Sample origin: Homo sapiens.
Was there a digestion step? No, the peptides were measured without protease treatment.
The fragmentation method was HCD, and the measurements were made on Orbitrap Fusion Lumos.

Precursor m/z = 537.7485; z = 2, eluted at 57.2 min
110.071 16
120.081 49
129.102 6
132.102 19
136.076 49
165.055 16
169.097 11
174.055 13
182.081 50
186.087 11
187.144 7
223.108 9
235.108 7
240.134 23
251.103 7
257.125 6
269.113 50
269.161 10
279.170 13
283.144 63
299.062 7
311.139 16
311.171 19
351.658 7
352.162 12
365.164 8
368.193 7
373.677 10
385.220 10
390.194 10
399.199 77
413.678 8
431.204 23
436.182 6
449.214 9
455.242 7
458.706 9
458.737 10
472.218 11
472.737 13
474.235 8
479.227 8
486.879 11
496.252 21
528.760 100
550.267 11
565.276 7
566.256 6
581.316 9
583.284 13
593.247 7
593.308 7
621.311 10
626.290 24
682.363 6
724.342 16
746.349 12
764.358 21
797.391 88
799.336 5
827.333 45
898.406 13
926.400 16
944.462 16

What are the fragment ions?
imm(F) = 120.08, imm(Y) = 136.08, y1 = 182.08, int(PAA) = 240.13, y2-H2O = 251.10, int(AGQ) = 257.13, y2 = 269.11, a2 = 283.14, b2 = 311.14, int(PAAA) = 311.17, int(PAAAG) = 368.19, y4-H2O = 436.18, b4 = 479.23, int(PAAAGQ) = 496.25, b5 = 550.27, y8-H2O = 746.35, y8 = 764.36

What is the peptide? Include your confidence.
  YFPAAAGQSY - firm

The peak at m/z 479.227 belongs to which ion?
What appears at m/z 479.227 is b4, namely the first 4 residues (YFPA), charge 1+.

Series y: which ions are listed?
y1, y2 and y8.

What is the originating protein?
Complement factor H-related protein 4 (CFHR4, Q92496), residues 43 to 52.